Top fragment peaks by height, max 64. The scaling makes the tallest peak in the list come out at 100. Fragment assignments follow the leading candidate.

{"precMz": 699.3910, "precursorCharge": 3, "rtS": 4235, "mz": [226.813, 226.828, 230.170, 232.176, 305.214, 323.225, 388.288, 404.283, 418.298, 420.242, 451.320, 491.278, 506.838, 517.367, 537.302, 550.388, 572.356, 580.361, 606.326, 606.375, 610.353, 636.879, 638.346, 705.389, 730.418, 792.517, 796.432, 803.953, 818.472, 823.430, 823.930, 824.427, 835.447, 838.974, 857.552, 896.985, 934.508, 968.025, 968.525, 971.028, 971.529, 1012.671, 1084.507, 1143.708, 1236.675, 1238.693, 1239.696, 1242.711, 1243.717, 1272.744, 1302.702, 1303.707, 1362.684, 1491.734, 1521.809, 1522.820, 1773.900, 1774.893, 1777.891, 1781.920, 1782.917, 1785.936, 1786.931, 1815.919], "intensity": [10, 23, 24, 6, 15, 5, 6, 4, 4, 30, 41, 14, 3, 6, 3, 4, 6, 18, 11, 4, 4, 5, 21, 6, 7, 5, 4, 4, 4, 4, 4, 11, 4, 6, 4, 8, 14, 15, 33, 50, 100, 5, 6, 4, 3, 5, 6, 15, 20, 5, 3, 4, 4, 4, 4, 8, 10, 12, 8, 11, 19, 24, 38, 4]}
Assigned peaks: 451.320 -> y1+ +K[TMTpro]; 580.361 -> y2+ +E; 1012.671 -> y3+ +K[TMTpro]; 506.838 -> y3++; 1143.708 -> y4+ +M; 572.356 -> y4++; 1272.744 -> y5+ +E; 636.879 -> y5++; 838.974 -> y8++ +AFW; 420.242 -> b1+ +[TMTpro]-D; 491.278 -> b2+ +A; 638.346 -> b3+ +F; 824.427 -> b4+ +W; 1084.507 -> b6+ +EM; 823.430 -> b8++ +K[TMTpro]E; 610.353 -> a3+; 796.432 -> a4+; 305.214 -> whole tag; 823.930 -> b8++ 13C
First choice: [TMTpro]-DAFWEMK[TMTpro]EK[TMTpro]
Estimated confidence: high
Formula: C78[13C]21H153N15[15N]6O25S | Calculated mass: 2095.1594 Da | Mass error: -3.9 ppm | Matched intensity: 27% | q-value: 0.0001 | Measured neutral mass: 2095.151 Da | Order not fixed by the main ion series: none

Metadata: Digested with trypsin. Recorded on Orbitrap Fusion Lumos.